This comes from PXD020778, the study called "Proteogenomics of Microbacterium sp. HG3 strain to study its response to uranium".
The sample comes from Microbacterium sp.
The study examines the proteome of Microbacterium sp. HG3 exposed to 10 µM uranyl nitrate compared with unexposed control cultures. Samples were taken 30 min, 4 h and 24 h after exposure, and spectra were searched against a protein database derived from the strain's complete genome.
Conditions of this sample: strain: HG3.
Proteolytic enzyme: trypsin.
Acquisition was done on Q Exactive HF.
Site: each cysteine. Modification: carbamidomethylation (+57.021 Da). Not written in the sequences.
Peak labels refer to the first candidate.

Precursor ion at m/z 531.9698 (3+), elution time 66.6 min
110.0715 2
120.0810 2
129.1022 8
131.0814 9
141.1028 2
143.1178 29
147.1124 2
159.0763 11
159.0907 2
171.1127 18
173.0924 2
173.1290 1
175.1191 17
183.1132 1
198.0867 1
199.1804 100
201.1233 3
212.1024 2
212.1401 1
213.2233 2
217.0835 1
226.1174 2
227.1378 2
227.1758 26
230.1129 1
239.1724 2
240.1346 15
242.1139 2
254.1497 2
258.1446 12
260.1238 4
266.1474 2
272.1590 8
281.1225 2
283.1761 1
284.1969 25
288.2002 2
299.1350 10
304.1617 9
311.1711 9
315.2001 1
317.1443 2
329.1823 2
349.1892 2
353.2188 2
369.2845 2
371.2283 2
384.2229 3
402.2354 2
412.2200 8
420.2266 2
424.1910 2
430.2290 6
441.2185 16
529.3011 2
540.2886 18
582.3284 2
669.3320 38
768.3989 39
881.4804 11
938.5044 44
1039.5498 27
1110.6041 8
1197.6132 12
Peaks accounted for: 199.1804 -> a2; 938.5044 -> y8; 768.3989 -> y6; 669.3320 -> y5; 143.1178 -> int(LG-CO); 1039.5498 -> y9; 227.1758 -> b2; 284.1969 -> b3; 171.1127 -> int(LG); 540.2886 -> y4; 175.1191 -> y1; 441.2185 -> y3; 240.1346 -> int(GLS-H2O); 258.1446 -> int(GLS); 1197.6132 -> y11; 159.0763 -> int(SA); 881.4804 -> y7; 131.0814 -> int(SA-CO); 304.1617 -> y2; 272.1590 -> int(LSA); 260.1238 -> int(SAT); 201.1233 -> int(LS); 317.1443 -> int(SATG); 254.1497 -> int(LSA-H2O); 424.1910 -> y3-NH3; 110.0715 -> imm(H); 242.1139 -> int(SAT-H2O); 371.2283 -> int(LGLS); 329.1823 -> int(GLSA); 212.1024 -> int(ATG-H2O); 173.0924 -> int(AT); 230.1129 -> int(ATG); 173.1290 -> int(LS-CO); 183.1132 -> int(LS-H2O)
First choice: LLGLSATGLVEVHER
Assignment confidence: 0.99
PTMs: none
Elemental formula: C70H120N20O22
Theoretical neutral mass: 1592.8886 Da
Error: -0.6 ppm
Explained intensity: 85%
Bond coverage: 12 of 14
Observed mass: 1592.888 Da